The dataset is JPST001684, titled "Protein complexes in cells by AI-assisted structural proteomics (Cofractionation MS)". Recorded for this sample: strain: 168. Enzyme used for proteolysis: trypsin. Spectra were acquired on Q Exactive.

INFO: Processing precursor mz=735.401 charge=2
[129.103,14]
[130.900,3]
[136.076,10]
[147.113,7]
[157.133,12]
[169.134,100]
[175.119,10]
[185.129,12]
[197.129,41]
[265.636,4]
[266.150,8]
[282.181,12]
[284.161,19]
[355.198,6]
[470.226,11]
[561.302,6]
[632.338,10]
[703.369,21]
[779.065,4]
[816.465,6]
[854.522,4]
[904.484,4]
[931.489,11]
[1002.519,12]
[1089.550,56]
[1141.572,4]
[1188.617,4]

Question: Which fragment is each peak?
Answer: internal-PV-CO (169.134), y11 (1089.550), internal-PV (197.129), y7 (703.369), internal-PVS (284.161), y1-H2O (129.103), b3 (282.181), b2 (185.129), y10 (1002.519), a2 (157.133), internal-PVSAD (470.226), y9 (931.489), y6 (632.338), internal-PVS-H2O (266.150), y1 (147.113), internal-PVSA (355.198), y5 (561.302), y8 (816.465), y12 (1188.617)

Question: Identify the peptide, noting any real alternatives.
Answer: ALPVSADLAANQTAK
Probability correct: 99%
Not ruled out: none close